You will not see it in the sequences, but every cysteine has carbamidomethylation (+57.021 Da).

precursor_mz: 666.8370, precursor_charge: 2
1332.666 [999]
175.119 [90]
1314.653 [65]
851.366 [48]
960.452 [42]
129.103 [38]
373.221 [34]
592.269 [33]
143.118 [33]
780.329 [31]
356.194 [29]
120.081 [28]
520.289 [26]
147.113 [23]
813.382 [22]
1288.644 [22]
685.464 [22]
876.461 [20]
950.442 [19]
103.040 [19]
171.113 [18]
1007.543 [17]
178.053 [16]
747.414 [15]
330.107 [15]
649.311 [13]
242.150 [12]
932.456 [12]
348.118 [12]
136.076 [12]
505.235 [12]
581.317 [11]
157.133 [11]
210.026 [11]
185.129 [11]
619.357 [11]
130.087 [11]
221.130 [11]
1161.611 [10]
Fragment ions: 120.081 is F immonium | 175.119 is y1 | 356.194 is y3-NH3 | 373.221 is y3 | 520.289 is y4 | 619.357 is y5 | 747.414 is y6 | 813.382 is b7 | 876.461 is y7 | 932.456 is a8 | 960.452 is b8 | 1332.666 is precursor
Peptide call: (ac)-SGNREQVFPTR (prob. 0.99)
Modified residues: acetylation on the N-terminus; Calculated monoisotopic mass: 1331.6582 Da; Share of listed intensity explained: 71%; Bond coverage: 6 of 10; Protein: V-type proton ATPase subunit D (VMA8, P32610); Protein positions: 2-12; Measured neutral mass: 1331.659 Da

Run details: Species listed for the study: Chlamydomonas reinhardtii and Saccharomyces cerevisiae. Conditions of this sample: material: cell lysate; medium: full medium with 2% glucose; extract: GFP-Trap co-immunoprecipitation, on-bead tryptic digest. The digesting enzyme was trypsin. Acquisition was done on Q Exactive HF. Peaks come from MaxQuant's processed lists, in which most multiply charged fragments are given as 1+.